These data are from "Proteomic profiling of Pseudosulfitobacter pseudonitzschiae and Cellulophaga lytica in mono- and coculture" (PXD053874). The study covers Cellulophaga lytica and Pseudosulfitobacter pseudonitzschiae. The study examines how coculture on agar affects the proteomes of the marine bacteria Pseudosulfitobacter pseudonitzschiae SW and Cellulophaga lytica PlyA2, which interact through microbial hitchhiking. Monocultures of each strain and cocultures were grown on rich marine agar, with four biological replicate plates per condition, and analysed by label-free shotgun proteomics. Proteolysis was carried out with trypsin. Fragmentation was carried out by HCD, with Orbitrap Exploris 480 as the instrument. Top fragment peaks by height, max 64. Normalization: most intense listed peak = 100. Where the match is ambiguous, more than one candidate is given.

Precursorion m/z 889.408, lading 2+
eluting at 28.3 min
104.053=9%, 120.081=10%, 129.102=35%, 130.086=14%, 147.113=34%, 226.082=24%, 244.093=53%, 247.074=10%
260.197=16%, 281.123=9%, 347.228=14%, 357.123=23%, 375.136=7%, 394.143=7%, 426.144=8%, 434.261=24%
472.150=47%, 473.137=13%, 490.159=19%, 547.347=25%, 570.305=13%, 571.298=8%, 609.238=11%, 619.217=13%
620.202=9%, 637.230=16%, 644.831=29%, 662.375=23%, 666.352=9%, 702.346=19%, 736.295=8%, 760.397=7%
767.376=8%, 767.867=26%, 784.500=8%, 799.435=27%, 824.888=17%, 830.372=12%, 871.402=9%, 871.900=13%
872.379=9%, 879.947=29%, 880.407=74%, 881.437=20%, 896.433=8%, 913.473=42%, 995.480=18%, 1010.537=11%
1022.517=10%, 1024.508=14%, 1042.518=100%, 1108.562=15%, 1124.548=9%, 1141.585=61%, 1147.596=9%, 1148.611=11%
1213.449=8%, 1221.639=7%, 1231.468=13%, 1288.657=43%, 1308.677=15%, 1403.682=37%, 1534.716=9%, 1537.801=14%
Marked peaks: y1 (147.113), y2 (260.197), y3 (347.228), y4 (434.261), y5 (547.347), y6 (662.375), y7 (799.435), y8 (913.473), y9 (1042.518), y10 (1141.585), y10^2+ (571.298), y11 (1288.657), y11^2+ (644.831), y12 (1403.682), y12^2+ (702.346), y13 (1534.716), y13^2+ (767.867), y14^2+ (824.888), b2 (244.093), b3 (375.136), b4 (490.159), b5 (637.230), b6 (736.295), b10 (1231.468), y1-H2O (129.102), y1-NH3 (130.086), y9-H2O (1024.508), y10-NH3 (1124.548), b2-H2O (226.082), b3-H2O (357.123), b4-H2O (472.150), b4-NH3 (473.137), b5-H2O (619.217), b5-NH3 (620.202), b10-H2O (1213.449), a5 (609.238), p-H2O^2+ (880.407), internal-MD (247.074), internal-MDF (394.143), imm. M (104.053), imm. F (120.081)
Candidate sequences:
  ENMDFVENHDLSSLK (near certain)
Modifications: none
Bond coverage: 14 of 14
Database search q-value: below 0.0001
Protein's organism: Cellulophaga lytica
Observed mass: 1776.801 Da
Looks chimeric with: KITQSLINNTENYLK, charge 2, m/z 889.99; its peaks: y7 (881.437), y8 (995.480), y9 (1108.562), y11 (1308.677)